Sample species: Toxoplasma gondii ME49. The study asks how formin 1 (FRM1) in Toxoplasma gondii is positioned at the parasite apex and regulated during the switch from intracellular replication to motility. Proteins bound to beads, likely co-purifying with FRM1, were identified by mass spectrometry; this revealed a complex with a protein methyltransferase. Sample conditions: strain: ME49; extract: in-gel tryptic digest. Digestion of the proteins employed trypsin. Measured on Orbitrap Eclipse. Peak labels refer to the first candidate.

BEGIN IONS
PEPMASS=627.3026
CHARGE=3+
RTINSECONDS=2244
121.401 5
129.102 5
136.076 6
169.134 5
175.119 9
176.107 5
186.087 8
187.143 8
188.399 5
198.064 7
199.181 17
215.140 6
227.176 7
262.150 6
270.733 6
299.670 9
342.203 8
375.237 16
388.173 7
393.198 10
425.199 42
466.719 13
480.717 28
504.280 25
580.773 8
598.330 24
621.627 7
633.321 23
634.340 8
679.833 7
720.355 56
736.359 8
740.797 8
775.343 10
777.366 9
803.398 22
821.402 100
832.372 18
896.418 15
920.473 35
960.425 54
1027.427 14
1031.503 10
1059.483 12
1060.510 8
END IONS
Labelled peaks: 821.402 (y7) | 720.355 (y6) | 960.425 (b8) | 920.473 (y8) | 480.717 (b8++) | 504.280 (y4) | 633.321 (y5) | 803.398 (y7-H2O) | 832.372 (b7) | 375.237 (y3) | 1059.483 (b9) | 775.343 (b6) | 1031.503 (y9-NH3) | 175.119 (y1) | 186.087 (int. GQ) | 580.773 (b10++) | 621.627 (parent-NH3+++) | 388.173 (b6++) | 262.150 (y2)
Top candidate: M[+15.9949]QDRLDGQVTSEELSR
Est. probability: 90%
Modifications: oxidation on M1 | Molecular formula: C74H126N24O31S | Theoretical neutral mass: 1878.8742 Da | Error: +6.3 ppm | Organism: Toxoplasma gondii | Measured neutral mass: 1878.886 Da